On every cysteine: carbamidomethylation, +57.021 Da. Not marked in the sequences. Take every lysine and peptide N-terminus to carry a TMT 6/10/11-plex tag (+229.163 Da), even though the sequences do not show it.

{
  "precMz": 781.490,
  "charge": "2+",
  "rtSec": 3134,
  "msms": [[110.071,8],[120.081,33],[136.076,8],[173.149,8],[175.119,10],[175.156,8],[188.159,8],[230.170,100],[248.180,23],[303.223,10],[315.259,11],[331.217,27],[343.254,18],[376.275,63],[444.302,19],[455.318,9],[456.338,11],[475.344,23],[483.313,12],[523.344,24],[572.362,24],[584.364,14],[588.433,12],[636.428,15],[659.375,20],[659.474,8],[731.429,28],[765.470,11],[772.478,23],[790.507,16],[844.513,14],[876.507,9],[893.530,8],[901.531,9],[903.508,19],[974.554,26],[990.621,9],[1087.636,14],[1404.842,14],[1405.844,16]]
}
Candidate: TIQSIMAIVK, probability 99%
Intensity explained: 49%; Bond coverage: 7 of 9; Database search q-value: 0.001; Protein match: Guanine nucleotide-binding protein G(i) subunit alpha-2 (GNAI2, P04899); Order taken from the database: S4-I5, M6-A7
Ions assigned:
m/z 230.170: cleaved tag
m/z 376.275: y(1)
m/z 331.217: b(1)
m/z 974.554: b(7)
m/z 572.362: b(3)
m/z 475.344: y(2)
m/z 772.478: b(5)
m/z 444.302: b(2)
m/z 790.507: y(5)
m/z 1087.636: b(8)
m/z 588.433: y(3)
m/z 303.223: a(1)
m/z 990.621: y(7)

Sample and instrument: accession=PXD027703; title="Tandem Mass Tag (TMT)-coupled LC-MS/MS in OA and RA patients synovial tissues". Species sampled: Homo sapiens. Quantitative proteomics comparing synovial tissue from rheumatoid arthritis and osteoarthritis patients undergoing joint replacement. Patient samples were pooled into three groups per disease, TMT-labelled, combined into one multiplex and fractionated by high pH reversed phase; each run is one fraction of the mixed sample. Proteolysis: trypsin. Instrument: Q Exactive, HCD.